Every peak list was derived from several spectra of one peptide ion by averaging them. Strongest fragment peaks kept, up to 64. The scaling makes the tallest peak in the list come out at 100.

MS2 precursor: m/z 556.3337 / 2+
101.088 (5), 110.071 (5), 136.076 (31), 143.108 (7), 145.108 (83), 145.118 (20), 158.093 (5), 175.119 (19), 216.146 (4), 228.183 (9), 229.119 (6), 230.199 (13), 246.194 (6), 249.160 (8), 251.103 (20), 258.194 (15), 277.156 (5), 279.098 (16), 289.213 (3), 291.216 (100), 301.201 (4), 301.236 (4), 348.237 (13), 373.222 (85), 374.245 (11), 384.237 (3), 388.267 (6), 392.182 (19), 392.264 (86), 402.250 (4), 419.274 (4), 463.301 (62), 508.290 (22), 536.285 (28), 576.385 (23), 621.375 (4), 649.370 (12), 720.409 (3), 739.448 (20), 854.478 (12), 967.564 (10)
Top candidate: (+144.10)-IDYLATK(+144.10)
Assignment confidence: very high
Monoisotopic mass: 1110.6528 Da | Bond coverage: 6 of 6 | Protein match: Protein TIC 62, chloroplastic (TIC62, Q8H0U5) | Position in protein: 186-192
Fragment annotation: {"291.22": "y1", "392.26": "y2", "463.30": "y3", "576.39": "y4", "739.45": "y5", "854.48": "y6", "258.19": "b1", "373.22": "b2", "536.29": "b3", "649.37": "b4", "720.41": "b5", "230.20": "a1", "508.29": "a3", "621.38": "a4", "249.16": "internal YL-28", "251.10": "internal DY-28", "277.16": "internal YL", "279.10": "internal DY", "392.18": "internal DYL", "136.08": "immonium Y", "145.11": "whole tag"}

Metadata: The sample is from Arabidopsis thaliana. Spectra were acquired by HCD fragmentation.